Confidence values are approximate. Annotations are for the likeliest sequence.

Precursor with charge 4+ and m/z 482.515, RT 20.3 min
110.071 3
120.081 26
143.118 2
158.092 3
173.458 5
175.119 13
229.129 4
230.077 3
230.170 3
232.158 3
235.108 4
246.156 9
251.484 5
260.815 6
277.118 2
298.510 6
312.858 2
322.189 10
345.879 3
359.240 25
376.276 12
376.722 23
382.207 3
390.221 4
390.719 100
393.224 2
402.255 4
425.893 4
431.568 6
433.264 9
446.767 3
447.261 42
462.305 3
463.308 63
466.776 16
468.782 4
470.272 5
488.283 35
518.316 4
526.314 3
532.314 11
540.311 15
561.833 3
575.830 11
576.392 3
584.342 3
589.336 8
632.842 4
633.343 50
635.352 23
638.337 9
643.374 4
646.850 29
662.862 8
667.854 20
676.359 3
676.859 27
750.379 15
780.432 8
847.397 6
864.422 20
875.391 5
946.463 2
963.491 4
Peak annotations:
  175.119 y1
  246.156 y2
  359.240 y3
  488.283 y4
  635.352 y5
  750.379 y6
  864.422 y7
  963.491 y8
  643.374 b4
  322.189 b4^2+
  780.432 b5
  390.719 b5^2+
  260.815 b5^3+
  447.261 b6^2+
  298.510 b6^3+
  532.314 b8^2+
  589.336 b9^2+
  393.224 b9^3+
  646.850 b10^2+
  431.568 b10^3+
  158.092 y1-NH3
  229.129 y2-NH3
  470.272 y4-H2O
  847.397 y7-NH3
  946.463 y8-NH3
  382.207 b5-NH3^2+
  638.337 b10-NH3^2+
  230.077 ND internal
  277.118 FE internal
  110.071 Imm-H
  120.081 Imm-F
  230.170 tag ion
Peptide candidates:
* [TMT6plex]-RGEAHLAVNDFELAR	99%
Modifications: a TMT 6/10/11-plex tag on the N-terminus
Molecular formula: C81[13C]4H136N25[15N]O25
Bond coverage: 11 of 14
Precursor neutral mass: 1926.031 Da

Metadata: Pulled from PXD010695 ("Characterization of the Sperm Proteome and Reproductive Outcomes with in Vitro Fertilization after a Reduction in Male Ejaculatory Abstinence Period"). This one is from Homo sapiens. Recorded for this sample: material: sperm from semen; clinical group: normal. Proteolysis was carried out with trypsin. Setup: Orbitrap Fusion, HCD.